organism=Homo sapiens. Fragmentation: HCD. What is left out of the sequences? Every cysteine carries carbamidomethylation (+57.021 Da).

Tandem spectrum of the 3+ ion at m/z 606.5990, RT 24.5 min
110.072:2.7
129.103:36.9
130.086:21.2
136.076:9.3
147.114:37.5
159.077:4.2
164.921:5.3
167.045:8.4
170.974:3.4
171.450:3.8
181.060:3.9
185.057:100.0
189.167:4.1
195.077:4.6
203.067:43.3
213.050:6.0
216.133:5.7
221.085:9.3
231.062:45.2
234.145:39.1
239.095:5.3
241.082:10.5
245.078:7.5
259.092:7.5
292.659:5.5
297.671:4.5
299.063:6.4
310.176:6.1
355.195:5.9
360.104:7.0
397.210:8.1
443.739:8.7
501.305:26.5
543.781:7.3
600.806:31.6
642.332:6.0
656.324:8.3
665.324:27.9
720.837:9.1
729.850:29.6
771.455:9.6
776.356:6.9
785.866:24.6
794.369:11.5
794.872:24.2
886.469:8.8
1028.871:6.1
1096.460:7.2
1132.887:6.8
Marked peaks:
231.062 b_2
203.067 a_2
234.145 y_2
147.114 y_1
129.103 y_1-H2O
600.806 y_11++
729.850 y_13++
665.324 y_12++
501.305 y_5
785.866 y_14-NH3++
130.086 y_1-NH3
794.369 y_14++
241.082 int(EE-H2O)
771.455 y_7
720.837 y_13-H2O++
886.469 y_8
443.739 y_8++
656.324 y_12-H2O++
245.078 int(DE)
259.092 int(EE)
543.781 y_10++
360.104 b_3
213.050 b_2-H2O
216.133 y_2-H2O
Top candidate: DDEEENAEDRNPGLSK
Confidence in the match: 0.99
Runners-up: -
Calculated mass: 1816.7711 Da
Mass error: +2.2 ppm
Explained intensity: 65%
Cleavages seen: 10 of 15
Source protein: E3 ubiquitin-protein ligase RNF34 (RNF34, Q969K3)
Protein positions: 233-248
Precursor neutral mass: 1816.775 Da
Order not fixed by the main ion series: A7-E8, R10-N11, P12-L14